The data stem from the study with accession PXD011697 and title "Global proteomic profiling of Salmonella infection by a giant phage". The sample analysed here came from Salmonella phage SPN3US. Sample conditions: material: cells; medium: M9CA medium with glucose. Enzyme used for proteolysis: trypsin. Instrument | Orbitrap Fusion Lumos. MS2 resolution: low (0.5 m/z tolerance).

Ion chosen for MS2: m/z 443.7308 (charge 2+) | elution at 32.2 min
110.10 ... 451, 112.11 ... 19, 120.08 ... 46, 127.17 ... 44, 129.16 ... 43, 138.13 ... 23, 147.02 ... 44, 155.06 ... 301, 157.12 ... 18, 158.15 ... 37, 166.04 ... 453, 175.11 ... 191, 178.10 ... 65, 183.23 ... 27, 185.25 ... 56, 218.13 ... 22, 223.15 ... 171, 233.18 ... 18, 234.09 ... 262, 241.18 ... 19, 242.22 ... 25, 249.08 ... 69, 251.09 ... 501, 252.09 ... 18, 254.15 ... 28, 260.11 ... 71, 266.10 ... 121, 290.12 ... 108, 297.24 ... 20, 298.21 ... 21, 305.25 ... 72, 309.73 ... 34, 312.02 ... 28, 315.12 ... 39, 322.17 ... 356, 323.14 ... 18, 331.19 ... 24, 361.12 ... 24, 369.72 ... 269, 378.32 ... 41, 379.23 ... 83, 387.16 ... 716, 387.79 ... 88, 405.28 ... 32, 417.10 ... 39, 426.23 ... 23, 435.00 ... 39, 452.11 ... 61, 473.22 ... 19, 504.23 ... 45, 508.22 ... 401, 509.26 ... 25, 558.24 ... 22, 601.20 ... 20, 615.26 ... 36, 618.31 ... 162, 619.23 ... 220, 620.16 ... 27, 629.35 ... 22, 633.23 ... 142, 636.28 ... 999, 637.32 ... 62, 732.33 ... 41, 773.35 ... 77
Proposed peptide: IHQGEFR 0.99
Formula: C39H59N13O11 | Calculated monoisotopic mass: 885.4457 Da | Backbone bonds with an ion: 5 of 6
Explained peaks:
110.10 ... 451 "imm H", 112.11 ... 19 "unknown", 120.08 ... 46 "imm F", 127.17 ... 44 "unknown", 129.16 ... 43 "unknown", 138.13 ... 23 "unknown", 147.02 ... 44 "unknown", 155.06 ... 301 "unknown", 157.12 ... 18 "y1-18", 158.15 ... 37 "y1-17", 166.04 ... 453 "unknown", 175.11 ... 191 "y1", 178.10 ... 65 "unknown", 183.23 ... 27 "unknown", 185.25 ... 56 "unknown", 218.13 ... 22 "unknown", 223.15 ... 171 "a2", 233.18 ... 18 "unknown", 234.09 ... 262 "b2-17", 241.18 ... 19 "unknown", 242.22 ... 25 "unknown", 249.08 ... 69 "unknown", 251.09 ... 501 "b2", 252.09 ... 18 "unknown", 254.15 ... 28 "unknown", 260.11 ... 71 "unknown", 266.10 ... 121 "unknown", 290.12 ... 108 "unknown", 297.24 ... 20 "unknown", 298.21 ... 21 "unknown", 305.25 ... 72 "unknown", 309.73 ... 34 "unknown", 312.02 ... 28 "unknown", 315.12 ... 39 "unknown", 322.17 ... 356 "y2", 323.14 ... 18 "unknown", 331.19 ... 24 "unknown", 361.12 ... 24 "b3-18", 369.72 ... 269 "unknown", 378.32 ... 41 "unknown", 379.23 ... 83 "b3", 387.16 ... 716 "y6^2", 387.79 ... 88 "unknown", 405.28 ... 32 "unknown", 417.10 ... 39 "unknown", 426.23 ... 23 "unknown", 435.00 ... 39 "unknown", 452.11 ... 61 "unknown", 473.22 ... 19 "unknown", 504.23 ... 45 "unknown", 508.22 ... 401 "y4", 509.26 ... 25 "y4+i", 558.24 ... 22 "unknown", 601.20 ... 20 "unknown", 615.26 ... 36 "unknown", 618.31 ... 162 "y5-18", 619.23 ... 220 "y5-17", 620.16 ... 27 "y5-17+i", 629.35 ... 22 "unknown", 633.23 ... 142 "unknown", 636.28 ... 999 "y5", 637.32 ... 62 "y5+i", 732.33 ... 41 "unknown", 773.35 ... 77 "y6"